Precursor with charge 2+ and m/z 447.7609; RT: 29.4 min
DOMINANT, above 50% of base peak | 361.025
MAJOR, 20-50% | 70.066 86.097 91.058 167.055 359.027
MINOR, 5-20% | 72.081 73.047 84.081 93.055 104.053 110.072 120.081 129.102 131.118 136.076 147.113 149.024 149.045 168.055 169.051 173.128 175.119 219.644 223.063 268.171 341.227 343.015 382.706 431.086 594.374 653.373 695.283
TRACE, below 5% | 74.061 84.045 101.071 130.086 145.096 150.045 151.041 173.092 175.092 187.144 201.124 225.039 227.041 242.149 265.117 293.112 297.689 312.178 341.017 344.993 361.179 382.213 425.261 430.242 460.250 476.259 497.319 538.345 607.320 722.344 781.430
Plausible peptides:
1. LQDLIHR | secure
Modified residues: none
Chemical formula: C39H67N13O11
Calculated monoisotopic mass: 893.5083 Da
Observed mass: 893.507 Da
Assigned peaks: 84.045 [Imm-Q-NH3], 86.097 [Imm-L/I], 101.071 [Imm-Q], 110.072 [Imm-H], 175.119 [y1+], 242.149 [b2+], 312.178 [y2+], 382.213 [y6-H2O++], 382.706 [y6-NH3++], 425.261 [y3+], 538.345 [y4+], 653.373 [y5+], 781.430 [y6+]

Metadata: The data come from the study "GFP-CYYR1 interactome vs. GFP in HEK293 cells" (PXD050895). The sample is from Homo sapiens. The sample: strain: HEK293; material: cell lysate; extract: GFP-Trap affinity pull-down. Proteolysis: trypsin. Precursors were fragmented using HCD; instrument: Q Exactive HF-X.